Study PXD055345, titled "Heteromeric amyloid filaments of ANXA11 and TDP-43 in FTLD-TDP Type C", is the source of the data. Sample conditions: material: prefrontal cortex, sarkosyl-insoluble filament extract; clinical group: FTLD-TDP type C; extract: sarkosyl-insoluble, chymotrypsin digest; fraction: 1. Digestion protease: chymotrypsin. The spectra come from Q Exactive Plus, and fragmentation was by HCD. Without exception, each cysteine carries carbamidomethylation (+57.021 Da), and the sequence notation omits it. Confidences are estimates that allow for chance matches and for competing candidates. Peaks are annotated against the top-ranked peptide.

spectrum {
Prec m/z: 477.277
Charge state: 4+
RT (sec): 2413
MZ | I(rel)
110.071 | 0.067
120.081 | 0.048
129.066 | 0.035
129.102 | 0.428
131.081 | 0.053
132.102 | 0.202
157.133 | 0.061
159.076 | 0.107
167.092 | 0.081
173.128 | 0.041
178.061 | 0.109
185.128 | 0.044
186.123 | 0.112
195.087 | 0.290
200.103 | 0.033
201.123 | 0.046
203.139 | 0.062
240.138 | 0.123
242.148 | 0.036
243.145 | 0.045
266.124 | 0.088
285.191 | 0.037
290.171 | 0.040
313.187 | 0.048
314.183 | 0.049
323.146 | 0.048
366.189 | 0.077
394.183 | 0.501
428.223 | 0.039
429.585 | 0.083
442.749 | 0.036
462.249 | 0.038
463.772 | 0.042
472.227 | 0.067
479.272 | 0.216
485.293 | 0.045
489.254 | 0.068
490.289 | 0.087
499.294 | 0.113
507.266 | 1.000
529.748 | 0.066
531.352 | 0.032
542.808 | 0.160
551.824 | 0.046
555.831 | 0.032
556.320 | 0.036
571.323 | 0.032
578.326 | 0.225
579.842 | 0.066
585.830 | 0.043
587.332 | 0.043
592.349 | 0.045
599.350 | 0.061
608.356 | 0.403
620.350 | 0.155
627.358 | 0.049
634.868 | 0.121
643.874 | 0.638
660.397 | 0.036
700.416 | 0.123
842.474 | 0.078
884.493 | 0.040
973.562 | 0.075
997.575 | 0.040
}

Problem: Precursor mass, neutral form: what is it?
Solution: 1905.079 Da, where the mass equals 4 times (m/z − 1.00728).

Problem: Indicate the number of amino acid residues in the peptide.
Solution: Residue count: 21.

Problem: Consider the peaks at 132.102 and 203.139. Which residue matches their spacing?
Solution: Delta = 71.037; match: alanine (A) (residue mass 71.037).

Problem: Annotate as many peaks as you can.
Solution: 132.102 [y1 +L]; 203.139 [y2 +A]; 290.171 [y3 +S]; 531.352 [y5 +KI]; 660.397 [y6 +E]; 973.562 [y10]; 579.842 [y12²⁺ +GK]; 608.356 [y13²⁺ +G]; 643.874 [y14²⁺ +A]; 429.585 [y14³⁺]; 700.416 [y15²⁺ +I]; 195.087 [b2 +GH]; 266.124 [b3 +A]; 323.146 [b4 +G]; 394.183 [b5 +A]; 507.266 [b6 +I]; 620.350 [b7 +I]; 185.128 [y2-H2O]; 599.350 [y13-H2O²⁺]; 634.868 [y14-H2O²⁺]; 489.254 [b6-H2O]; 167.092 [a2]; 366.189 [a5]; 479.272 [a6]; 129.066 [internal AG]; 131.081 [internal SA-CO]; 159.076 [internal SA]; 173.128 [internal IS-CO]; 186.123 [internal GK]; 200.103 [internal AGA]; 201.123 [internal IS]; 242.148 [internal GAI]; 243.145 [internal GGK]; 313.187 [internal AGAI]; 314.183 [internal AGGK]; 110.071 [imm H]

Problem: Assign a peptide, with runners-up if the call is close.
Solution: GHAGAIIAGGKGGAKEKISAL
How sure: 0.99

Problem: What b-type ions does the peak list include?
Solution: b2, b3, b4, b5, b6 and b7.

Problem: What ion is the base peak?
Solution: m/z 507.266 represents b6, namely the first 6 residues (GHAGAI), charge 1+.

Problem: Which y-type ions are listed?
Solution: y1, y2, y3, y5, y6, y10, y12, y13, y14 and y15.

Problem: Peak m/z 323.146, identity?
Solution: m/z 323.146, ion b4, the first 4 residues (GHAG), charge 1+.